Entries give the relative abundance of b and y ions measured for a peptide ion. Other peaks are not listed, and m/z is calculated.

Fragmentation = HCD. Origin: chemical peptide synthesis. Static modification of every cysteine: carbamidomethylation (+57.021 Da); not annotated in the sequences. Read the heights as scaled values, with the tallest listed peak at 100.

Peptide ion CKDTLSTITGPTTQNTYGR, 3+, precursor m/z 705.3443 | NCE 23
705.35 (100.0%) <y13^2>
519.25 (43.0%) <y9^2>
1037.50 (37.0%) <y9>
547.76 (36.0%) <y10^2>
1094.52 (26.0%) <y10>
598.29 (25.0%) <y11^2>
510.76 (22.0%) <b9^2>
1195.57 (19.0%) <y11>
919.46 (17.0%) <b8>
806.37 (16.0%) <b7>
1020.50 (16.0%) <b9>
1077.52 (12.0%) <b10>
539.27 (10.0%) <b10^2>
610.29 (9.0%) <y5>
738.35 (9.0%) <y6>
460.23 (8.0%) <b8^2>
839.40 (8.0%) <y7>
232.14 (6.0%) <y2>
395.20 (5.0%) <y3>
618.29 (5.0%) <b5>
403.69 (4.0%) <b7^2>
940.45 (4.0%) <y8>
496.25 (3.0%) <y4>
654.83 (3.0%) <y12^2>
420.20 (2.0%) <y7^2>
638.32 (2.0%) <b12^2>
752.87 (2.0%) <b14^2>

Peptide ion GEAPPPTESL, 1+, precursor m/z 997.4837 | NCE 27
740.38 (100.0%) <y7>
643.33 (19.0%) <y6>
811.42 (9.0%) <y8>
779.36 (6.0%) <b8>
452.21 (3.0%) <b5>
866.39 (3.0%) <b9>
355.16 (2.0%) <b4>
546.28 (2.0%) <y5>
650.31 (2.0%) <b7>
258.11 (1.0%) <b3>

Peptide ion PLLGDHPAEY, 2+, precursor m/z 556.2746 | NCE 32
901.41 (100.0%) <y8>
211.14 (97.0%) <b2>
479.21 (53.0%) <y4>
1014.49 (44.0%) <y9>
633.34 (41.0%) <b6>
788.32 (33.0%) <y7>
465.74 (28.0%) <b9^2>
401.22 (22.0%) <b8^2>
182.08 (19.0%) <y1>
324.23 (11.0%) <b3>
496.28 (10.0%) <b5>
801.43 (10.0%) <b8>
311.12 (9.0%) <y2>
616.27 (9.0%) <y5>
930.47 (8.0%) <b9>
317.17 (7.0%) <b6^2>
365.70 (7.0%) <b7^2>
382.16 (4.0%) <y3>
730.39 (4.0%) <b7>
381.25 (2.0%) <b4>
731.30 (2.0%) <y6>
451.21 (1.0%) <y8^2>

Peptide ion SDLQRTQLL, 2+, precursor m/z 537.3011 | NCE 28
829.42 (100.0%) <b7>
758.45 (43.0%) <y6>
245.19 (32.0%) <y2>
942.50 (32.0%) <b8>
630.39 (28.0%) <y5>
871.54 (26.0%) <y7>
203.07 (22.0%) <b2>
415.21 (22.0%) <b7^2>
132.10 (20.0%) <y1>
471.75 (19.0%) <b8^2>
600.31 (15.0%) <b5>
701.36 (14.0%) <b6>
436.27 (10.0%) <y7^2>
316.15 (8.0%) <b3>
351.18 (4.0%) <b6^2>
986.56 (3.0%) <y8>
444.21 (2.0%) <b4>
373.24 (1.0%) <y3>
474.29 (1.0%) <y4>

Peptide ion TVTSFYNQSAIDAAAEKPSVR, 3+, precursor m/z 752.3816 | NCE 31
201.12 (100.0%) <b2>
458.27 (86.0%) <y4>
1043.55 (64.0%) <y10>
860.44 (52.0%) <y16^2>
778.90 (51.0%) <y15^2>
928.52 (42.0%) <y9>
657.85 (39.0%) <y13^2>
586.37 (37.0%) <y5>
786.45 (37.0%) <y7>
857.48 (34.0%) <y8>
1028.01 (33.0%) <y19^2>
1156.63 (33.0%) <y11>
1314.70 (29.0%) <y13>
715.41 (23.0%) <y6>
1227.67 (22.0%) <y12>
721.88 (21.0%) <y14^2>
933.97 (20.0%) <y17^2>
977.49 (19.0%) <y18^2>
302.17 (18.0%) <b3>
175.12 (12.0%) <y1>
614.34 (12.0%) <y12^2>
578.82 (11.0%) <y11^2>
464.76 (10.0%) <y9^2>
522.28 (10.0%) <y10^2>
1556.80 (7.0%) <y15>
1442.76 (6.0%) <y14>
361.22 (4.0%) <y3>
429.25 (4.0%) <y8^2>
293.69 (3.0%) <y5^2>
389.20 (3.0%) <b4>
393.73 (3.0%) <y7^2>
536.27 (3.0%) <b5>
699.33 (3.0%) <b6>
274.19 (2.0%) <y2>
1719.87 (1.0%) <y16>

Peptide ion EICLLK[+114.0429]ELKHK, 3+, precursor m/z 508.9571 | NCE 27
641.87 (100.0%) <y9^2>
561.85 (42.0%) <y8^2>
505.31 (37.0%) <y7^2>
448.77 (18.0%) <y6^2>
284.17 (10.0%) <y2>
654.39 (7.0%) <y5>
147.11 (6.0%) <y1>
243.13 (6.0%) <b2>
689.88 (6.0%) <b10^2>
698.41 (4.0%) <y10^2>
412.27 (3.0%) <y3>
525.35 (3.0%) <y4>
896.53 (3.0%) <y6>
1009.62 (3.0%) <y7>
327.70 (2.0%) <y5^2>
629.33 (2.0%) <b5>
871.47 (2.0%) <b6>
263.18 (1.0%) <y4^2>
403.16 (1.0%) <b3>

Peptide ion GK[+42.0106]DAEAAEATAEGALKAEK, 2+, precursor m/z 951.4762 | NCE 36
343.16 (100.0%) <b3>
228.13 (68.0%) <b2>
475.29 (47.0%) <y4>
1088.59 (43.0%) <y11>
716.43 (40.0%) <y7>
1217.64 (35.0%) <y12>
1359.71 (32.0%) <y14>
588.37 (31.0%) <y5>
347.19 (29.0%) <y3>
414.20 (27.0%) <b4>
1017.56 (25.0%) <y10>
1288.67 (25.0%) <y13>
845.47 (24.0%) <y8>
916.51 (12.0%) <y9>
147.11 (11.0%) <y1>
659.41 (9.0%) <y6>
1488.75 (8.0%) <y15>

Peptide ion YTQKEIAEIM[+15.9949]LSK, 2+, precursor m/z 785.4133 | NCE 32
1049.55 (100.0%) <y9>
807.43 (86.7%) <y7>
920.51 (66.7%) <y8>
650.31 (60.0%) <b5>
763.40 (60.0%) <b6>
234.14 (53.3%) <y2>
607.35 (46.7%) <y5>
1177.65 (46.7%) <y10>
736.39 (40.0%) <y6>
963.48 (40.0%) <b8>
347.23 (33.3%) <y3>
494.26 (33.3%) <y4>
589.33 (26.7%) <y10^2>
265.12 (20.0%) <b2>
703.88 (20.0%) <y12^2>
1305.71 (20.0%) <y11>
147.11 (13.3%) <y1>
653.36 (13.3%) <y11^2>
834.44 (13.3%) <b7>
1076.56 (13.3%) <b9>
393.18 (6.7%) <b3>
521.27 (6.7%) <b4>

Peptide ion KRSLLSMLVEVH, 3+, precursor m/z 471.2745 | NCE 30
483.26 (100.0%) <y4>
156.08 (93.0%) <y1>
596.34 (73.2%) <y5>
255.15 (44.2%) <y2>
384.19 (34.9%) <y3>
465.28 (34.9%) <b8^2>
408.74 (31.4%) <b7^2>
598.40 (29.1%) <b5>
816.48 (29.1%) <b7>
299.71 (18.6%) <b5^2>
685.44 (18.6%) <b6>
727.38 (17.4%) <y6>
814.41 (17.4%) <y7>
298.67 (16.3%) <y5^2>
343.22 (14.0%) <b6^2>
579.34 (12.8%) <b10^2>
485.32 (10.5%) <b4>
364.19 (8.1%) <y6^2>
514.82 (7.0%) <b9^2>
929.56 (7.0%) <b8>
242.13 (5.8%) <y4^2>
628.87 (3.5%) <b11^2>
243.16 (2.3%) <b4^2>
372.24 (2.3%) <b3>
407.71 (2.3%) <y7^2>
1157.67 (2.3%) <b10>
285.20 (1.2%) <b2>
642.36 (1.2%) <y11^2>

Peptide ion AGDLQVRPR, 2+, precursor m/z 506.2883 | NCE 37
384.75 (100.0%) <y6^2>
244.09 (48.0%) <b3>
272.17 (29.0%) <y2>
175.12 (19.0%) <y1>
129.07 (11.0%) <b2>
470.77 (11.0%) <y8^2>
357.18 (10.0%) <b4>
442.26 (9.0%) <y7^2>
527.34 (9.0%) <y4>
655.40 (9.0%) <y5>
740.40 (8.0%) <b7>
328.20 (7.0%) <y5^2>
428.27 (5.0%) <y3>
485.24 (5.0%) <b5>
264.17 (3.0%) <y4^2>
837.46 (3.0%) <b8>
584.30 (2.0%) <b6>
768.48 (2.0%) <y6>
883.51 (1.0%) <y7>
940.53 (1.0%) <y8>

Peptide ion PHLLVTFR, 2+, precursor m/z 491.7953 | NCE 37
748.47 (100.0%) <y6>
235.12 (95.0%) <b2>
635.39 (76.0%) <y5>
175.12 (44.0%) <y1>
443.27 (21.0%) <y7^2>
522.30 (21.0%) <y4>
885.53 (15.0%) <y7>
348.20 (8.0%) <b3>
423.24 (8.0%) <y3>
322.19 (2.0%) <y2>

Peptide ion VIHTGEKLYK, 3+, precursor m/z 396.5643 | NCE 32
488.27 (100.0%) <y8^2>
147.11 (82.6%) <y1>
310.18 (73.2%) <y2>
838.47 (67.4%) <y7>
737.42 (38.4%) <y6>
423.26 (34.9%) <y3>
419.74 (18.6%) <y7^2>
350.22 (15.1%) <b3>
551.36 (15.1%) <y4>
544.81 (14.0%) <y9^2>
213.16 (11.6%) <b2>
637.33 (9.3%) <b6>
369.21 (4.7%) <y6^2>
680.40 (4.7%) <y5>
975.53 (3.5%) <y8>
212.13 (2.3%) <y3^2>
451.27 (2.3%) <b4>
508.29 (2.3%) <b5>
765.43 (2.3%) <b7>

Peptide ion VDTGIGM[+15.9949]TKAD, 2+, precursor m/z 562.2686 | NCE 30
638.28 (100.0%) <y6>
215.10 (55.0%) <b2>
909.43 (43.0%) <y9>
808.39 (39.0%) <y8>
455.22 (32.0%) <y9^2>
1024.46 (30.0%) <y10>
751.37 (19.0%) <y7>
373.17 (17.0%) <b4>
434.22 (16.0%) <y4>
316.15 (14.0%) <b3>
205.08 (13.0%) <y2>
333.18 (10.0%) <y3>
376.19 (10.0%) <y7^2>
486.26 (9.0%) <b5>
581.26 (8.0%) <y5>
134.04 (7.0%) <y1>
404.70 (3.0%) <y8^2>
495.75 (2.0%) <b10^2>
791.36 (2.0%) <b8>